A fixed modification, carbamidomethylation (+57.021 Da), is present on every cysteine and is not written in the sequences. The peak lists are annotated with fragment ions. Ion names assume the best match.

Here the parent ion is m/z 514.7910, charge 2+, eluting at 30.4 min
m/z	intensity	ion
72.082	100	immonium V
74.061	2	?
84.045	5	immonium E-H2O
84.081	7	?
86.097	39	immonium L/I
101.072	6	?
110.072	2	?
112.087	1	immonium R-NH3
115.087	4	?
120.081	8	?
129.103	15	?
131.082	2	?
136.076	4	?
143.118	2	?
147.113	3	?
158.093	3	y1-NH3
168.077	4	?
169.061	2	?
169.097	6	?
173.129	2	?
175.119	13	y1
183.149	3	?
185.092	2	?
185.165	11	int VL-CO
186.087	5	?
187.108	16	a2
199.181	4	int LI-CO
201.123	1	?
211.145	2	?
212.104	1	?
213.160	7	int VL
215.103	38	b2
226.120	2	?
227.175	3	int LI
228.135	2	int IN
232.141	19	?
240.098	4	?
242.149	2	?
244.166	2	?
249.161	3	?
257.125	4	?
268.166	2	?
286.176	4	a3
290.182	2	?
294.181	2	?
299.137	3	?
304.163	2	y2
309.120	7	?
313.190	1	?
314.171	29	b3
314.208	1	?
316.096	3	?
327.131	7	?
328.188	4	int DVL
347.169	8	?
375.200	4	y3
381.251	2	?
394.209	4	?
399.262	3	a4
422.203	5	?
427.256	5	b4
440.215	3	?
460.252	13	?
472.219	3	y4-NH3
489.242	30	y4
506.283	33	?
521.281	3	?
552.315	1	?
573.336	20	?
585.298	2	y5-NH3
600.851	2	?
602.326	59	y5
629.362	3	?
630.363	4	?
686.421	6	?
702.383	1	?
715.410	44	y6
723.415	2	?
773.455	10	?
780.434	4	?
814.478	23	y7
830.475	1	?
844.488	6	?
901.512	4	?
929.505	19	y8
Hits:
* VDVLINAER (near certain)
Mods: none; Calculated monoisotopic mass: 1027.5662 Da; Precursor error: +1.2 ppm; Cleavages seen: 8 of 8; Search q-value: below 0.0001; Taxon: Photorhabdus laumondii; Precursor neutral mass: 1027.567 Da
Another precursor seems to contribute: QGASLLIDGR (2+, m/z 515.29): b2 186.087, y2 232.141, b3 257.125, y3 347.169, y4 460.252, y5 573.336, y6 686.421, y7 773.455, y8 844.488, y9 901.512

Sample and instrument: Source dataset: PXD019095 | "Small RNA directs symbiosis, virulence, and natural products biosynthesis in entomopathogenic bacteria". The sample was taken from Photorhabdus laumondii. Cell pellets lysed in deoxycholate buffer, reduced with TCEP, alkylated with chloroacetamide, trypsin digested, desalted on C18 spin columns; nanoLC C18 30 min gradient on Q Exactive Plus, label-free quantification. Cleaved with trypsin.